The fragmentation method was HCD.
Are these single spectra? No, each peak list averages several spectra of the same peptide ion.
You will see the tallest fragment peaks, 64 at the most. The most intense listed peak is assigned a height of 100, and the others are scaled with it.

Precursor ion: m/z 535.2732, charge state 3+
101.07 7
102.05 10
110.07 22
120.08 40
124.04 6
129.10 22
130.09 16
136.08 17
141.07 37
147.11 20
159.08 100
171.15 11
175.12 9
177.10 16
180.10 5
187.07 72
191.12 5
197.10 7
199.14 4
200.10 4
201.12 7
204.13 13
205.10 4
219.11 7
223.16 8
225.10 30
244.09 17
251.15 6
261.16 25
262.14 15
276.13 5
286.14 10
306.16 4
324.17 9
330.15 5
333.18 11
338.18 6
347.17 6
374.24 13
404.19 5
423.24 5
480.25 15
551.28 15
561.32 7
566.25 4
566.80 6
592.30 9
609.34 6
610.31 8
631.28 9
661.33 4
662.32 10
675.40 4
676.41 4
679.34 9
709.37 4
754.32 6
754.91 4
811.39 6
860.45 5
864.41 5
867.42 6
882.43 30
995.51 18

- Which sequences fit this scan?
    GEVVSHIASDNVLGGK + a sodium ion in place of a proton (+21.982 Da) (site open) | confident, 99%

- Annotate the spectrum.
  imm(E) 102.05
imm(H) 110.07
y1-H2O 129.10
y1-NH3 130.09
y1 147.11
a2 159.08
VV-CO internal 171.15
b2 187.07
SH-CO internal 197.10
VV internal 199.14
y2 204.13
HI-CO internal 223.16
SH internal 225.10
HI internal 251.15
y3 261.16
b3 286.14
VSH-H2O internal 306.16
VSH internal 324.17
SHI internal 338.18
y4 374.24
VVSH internal 423.24
y11(2+) 566.80
y12(2+) 610.31
y14(2+) 709.37
y8 811.39
y9-H2O 864.41
y9 882.43
y10 995.51

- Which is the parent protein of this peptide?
  Ribose import binding protein RbsB (rbsB, P02925), residues 120 to 135.

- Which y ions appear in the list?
  y1, y2, y3, y4, y8, y9, y10, y11, y12 and y14.